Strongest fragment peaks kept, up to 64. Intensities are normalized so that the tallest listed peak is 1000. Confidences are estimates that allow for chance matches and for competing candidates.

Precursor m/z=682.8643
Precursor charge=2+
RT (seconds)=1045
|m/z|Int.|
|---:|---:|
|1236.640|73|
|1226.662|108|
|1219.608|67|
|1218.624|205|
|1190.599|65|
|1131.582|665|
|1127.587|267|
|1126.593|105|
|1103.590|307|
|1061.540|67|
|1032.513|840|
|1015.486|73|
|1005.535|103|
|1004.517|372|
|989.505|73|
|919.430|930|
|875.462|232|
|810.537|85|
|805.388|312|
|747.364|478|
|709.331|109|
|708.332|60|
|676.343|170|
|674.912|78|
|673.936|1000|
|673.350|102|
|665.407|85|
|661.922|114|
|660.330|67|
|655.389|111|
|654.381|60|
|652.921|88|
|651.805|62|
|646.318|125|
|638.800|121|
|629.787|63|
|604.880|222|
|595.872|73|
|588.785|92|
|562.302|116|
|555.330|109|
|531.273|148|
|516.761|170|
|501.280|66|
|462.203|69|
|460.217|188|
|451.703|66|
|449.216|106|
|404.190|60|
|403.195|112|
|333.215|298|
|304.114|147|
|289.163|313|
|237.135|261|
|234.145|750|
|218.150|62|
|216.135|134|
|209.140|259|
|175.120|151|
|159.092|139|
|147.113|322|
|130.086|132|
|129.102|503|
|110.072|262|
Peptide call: RYEINENIVSK (confidence 50%) / RYELNENIVSK (confidence 50%)
Ions assigned under the best match: {"b7": 919.43, "b8": 1032.51, "y2": 234.15, "b9": 1131.58, "y1-H2O": 129.10, "a8": 1004.52, "y1": 147.11, "b6": 805.39, "a9": 1103.59, "y3": 333.22, "b10": 1218.62, "b7++": 460.22, "b5": 676.34, "b8++": 516.76, "y2-H2O": 216.14, "y1-NH3": 130.09, "b4": 562.30, "b6++": 403.20, "b3": 449.22, "b8-NH3": 1015.49, "b7-NH3++": 451.70, "y10-H2O": 1190.60}

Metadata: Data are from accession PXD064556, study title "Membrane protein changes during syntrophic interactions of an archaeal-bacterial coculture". Species in the dataset: Nitratidesulfovibrio vulgaris str. Hildenborough and Methanococcus maripaludis S2. Recorded for this sample: treatment: monoculture; material: whole cells; medium: CCMA medium, anaerobic, 37 °C; time: stationary phase. Proteolysis: trypsin. For these measurements the instrument was Orbitrap Exploris 480 and fragmentation was done by HCD.